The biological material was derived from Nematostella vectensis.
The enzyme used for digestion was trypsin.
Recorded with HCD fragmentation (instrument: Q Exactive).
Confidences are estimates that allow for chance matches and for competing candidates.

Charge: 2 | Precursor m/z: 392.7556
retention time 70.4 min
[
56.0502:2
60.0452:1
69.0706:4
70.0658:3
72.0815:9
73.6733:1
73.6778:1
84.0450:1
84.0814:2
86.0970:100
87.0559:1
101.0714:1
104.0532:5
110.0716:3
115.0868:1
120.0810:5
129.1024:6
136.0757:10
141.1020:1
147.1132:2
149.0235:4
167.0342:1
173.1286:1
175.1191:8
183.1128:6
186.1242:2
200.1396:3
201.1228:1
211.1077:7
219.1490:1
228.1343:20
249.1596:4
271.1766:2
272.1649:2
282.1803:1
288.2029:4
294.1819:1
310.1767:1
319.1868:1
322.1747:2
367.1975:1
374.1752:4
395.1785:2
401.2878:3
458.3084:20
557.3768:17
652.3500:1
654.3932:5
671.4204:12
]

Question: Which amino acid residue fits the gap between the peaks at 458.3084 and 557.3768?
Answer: Gap 99.0684: valine (V), residue mass 99.0684.

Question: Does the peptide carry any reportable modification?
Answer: No modifications to list.

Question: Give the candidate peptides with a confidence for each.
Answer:
1) INVGLLR: firm, 99%

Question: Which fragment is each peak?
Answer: immonium V 72.0815, immonium L/I 86.0970, immonium N 87.0559, y1+ 175.1191, a2+ 200.1396, b2-NH3+ 211.1077, b2+ 228.1343, y2-NH3+ 271.1766, y2+ 288.2029, b3-NH3+ 310.1767, b4-NH3+ 367.1975, y3+ 401.2878, y4+ 458.3084, y5+ 557.3768, y6-NH3+ 654.3932, y6+ 671.4204

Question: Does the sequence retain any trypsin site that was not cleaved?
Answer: There are none.

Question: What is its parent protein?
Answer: Vacuolar protein sorting-associated protein 33A (NEMVEDRAFT_v1g95934, A7RWL2), residues 15 to 21 (shared; other genes: 1).

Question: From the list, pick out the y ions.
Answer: y1, y2, y3, y4, y5 and y6.

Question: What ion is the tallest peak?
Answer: m/z 86.0970 = immonium L/I; the immonium ion of leucine or isoleucine.